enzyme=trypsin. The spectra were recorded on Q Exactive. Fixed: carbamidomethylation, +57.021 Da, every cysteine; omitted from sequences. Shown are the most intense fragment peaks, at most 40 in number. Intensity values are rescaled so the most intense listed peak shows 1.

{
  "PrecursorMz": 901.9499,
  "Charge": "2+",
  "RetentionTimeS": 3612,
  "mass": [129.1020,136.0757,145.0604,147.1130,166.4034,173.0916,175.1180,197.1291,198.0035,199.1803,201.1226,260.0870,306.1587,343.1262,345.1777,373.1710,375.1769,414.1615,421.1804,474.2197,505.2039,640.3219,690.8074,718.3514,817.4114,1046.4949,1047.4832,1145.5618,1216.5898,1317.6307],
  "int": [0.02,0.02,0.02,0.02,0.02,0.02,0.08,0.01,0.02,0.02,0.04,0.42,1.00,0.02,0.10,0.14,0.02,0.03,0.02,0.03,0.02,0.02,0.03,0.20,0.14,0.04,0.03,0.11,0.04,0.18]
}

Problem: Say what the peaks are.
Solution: 175.1180 (y(1)); 306.1587 (y(2)); 421.1804 (y(3)); 718.3514 (y(6)); 817.4114 (y(7)); 1046.4949 (y(9)); 1145.5618 (y(10)); 1216.5898 (y(11)); 1317.6307 (y(12)); 145.0604 (b(2)); 260.0870 (b(3)); 373.1710 (b(4)); 505.2039 (y(4)-NH3); 640.3219 (b(7)-H2O); 345.1777 (a(4)); 173.0916 (int. TA); 197.1291 (int. VP); 201.1226 (int. VT)

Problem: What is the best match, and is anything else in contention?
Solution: SGDIITAVNDVPVTN(deam)MR
Probability: 99%
Other possibilities: -

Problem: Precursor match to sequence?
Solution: We calculate m/z 901.9513, so the error is -1.5 ppm.

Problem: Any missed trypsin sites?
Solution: None were missed.

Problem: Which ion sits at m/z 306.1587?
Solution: Identity of m/z 306.1587: y(2) - the last 2 residues (MR), charge 1+.

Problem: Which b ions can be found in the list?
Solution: b2, b3 and b4.